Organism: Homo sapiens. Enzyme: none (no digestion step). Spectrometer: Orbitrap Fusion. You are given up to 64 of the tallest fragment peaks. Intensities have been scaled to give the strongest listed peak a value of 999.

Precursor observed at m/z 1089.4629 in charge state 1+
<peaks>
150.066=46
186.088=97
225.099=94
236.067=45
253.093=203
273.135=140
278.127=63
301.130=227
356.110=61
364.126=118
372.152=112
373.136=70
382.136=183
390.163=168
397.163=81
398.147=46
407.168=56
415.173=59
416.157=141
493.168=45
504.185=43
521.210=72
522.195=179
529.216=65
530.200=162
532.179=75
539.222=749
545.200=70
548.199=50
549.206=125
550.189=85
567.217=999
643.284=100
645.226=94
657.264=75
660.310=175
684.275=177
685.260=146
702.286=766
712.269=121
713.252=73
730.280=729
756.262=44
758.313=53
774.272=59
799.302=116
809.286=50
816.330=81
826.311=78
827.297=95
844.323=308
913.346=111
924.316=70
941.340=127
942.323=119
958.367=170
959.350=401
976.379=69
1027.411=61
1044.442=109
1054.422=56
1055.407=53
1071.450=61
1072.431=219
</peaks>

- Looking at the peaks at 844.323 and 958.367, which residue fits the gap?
  Peak-to-peak difference 114.044; matches asparagine (N), residue mass 114.043.

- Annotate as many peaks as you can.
  - 660.31: y5
- 186.09: b2
- 567.22: b5
- 730.28: b6
- 844.32: b7
- 958.37: b8
- 643.28: y5-17
- 758.31: y6-17
- 549.21: b5-18
- 550.19: b5-17
- 712.27: b6-18
- 713.25: b6-17
- 826.31: b7-18
- 827.30: b7-17
- 941.34: b8-17
- 539.22: a5
- 702.29: a6
- 816.33: a7
- 1071.45: precursor-18
- 1072.43: precursor-17
- 364.13: internal EDH-18
- 373.14: internal QED
- 382.14: internal EDH
- 415.17: internal HYN
- 416.16: internal DHY
- 529.22: internal HYNN
- 530.20: internal DHYN
- 545.20: internal EDHY

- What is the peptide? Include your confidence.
  GQEDHYNNL, 99%

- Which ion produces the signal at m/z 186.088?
  Peak m/z 186.088 -> b2: the first 2 residues (GQ), charge 1+.

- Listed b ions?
  b2, b5, b6, b7 and b8.

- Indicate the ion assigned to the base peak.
  Ion b5 is the peak at m/z 567.217: the first 5 residues (GQEDH), charge 1+.

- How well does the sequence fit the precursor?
  That is an error of +3.0 ppm, since the calculated m/z is 1089.4596.